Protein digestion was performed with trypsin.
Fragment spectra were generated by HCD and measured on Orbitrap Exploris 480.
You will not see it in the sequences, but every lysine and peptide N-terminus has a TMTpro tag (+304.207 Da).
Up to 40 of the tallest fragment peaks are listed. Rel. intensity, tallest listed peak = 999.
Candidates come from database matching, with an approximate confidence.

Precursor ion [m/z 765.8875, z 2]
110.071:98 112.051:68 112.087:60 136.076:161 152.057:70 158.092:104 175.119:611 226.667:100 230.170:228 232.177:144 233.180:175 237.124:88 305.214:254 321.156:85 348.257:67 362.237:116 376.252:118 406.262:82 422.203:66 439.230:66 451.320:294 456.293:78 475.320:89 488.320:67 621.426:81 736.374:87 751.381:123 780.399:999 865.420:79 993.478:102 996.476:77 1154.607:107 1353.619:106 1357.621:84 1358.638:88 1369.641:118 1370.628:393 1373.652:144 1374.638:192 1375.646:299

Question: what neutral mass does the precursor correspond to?
M = (m/z − 1.00728) × 2 = 1529.760 Da.

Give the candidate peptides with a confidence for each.
TETN[Deamidated]GGQVTYR
Est. probability: 99%

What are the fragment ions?
780.399 (y7+), 175.119 (y1+), 305.214 (tag ion), 136.076 (Imm-Y), 751.381 (b4+), 158.092 (y1-NH3+), 993.478 (b7+), 321.156 (y2-NH3+), 406.262 (b1+), 865.420 (b6+), 996.476 (y9+), 439.230 (y3+), 422.203 (y3-NH3+), 112.087 (Imm-R-NH3)

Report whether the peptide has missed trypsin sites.
There are none.

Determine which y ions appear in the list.
y1, y3, y7 and y9.

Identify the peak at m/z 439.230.
The annotation at m/z 439.230 is y3+, which stands for the last 3 residues (TYR), charge 1+.

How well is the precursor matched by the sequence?
The expected m/z is 765.8896, making the error -2.7 ppm.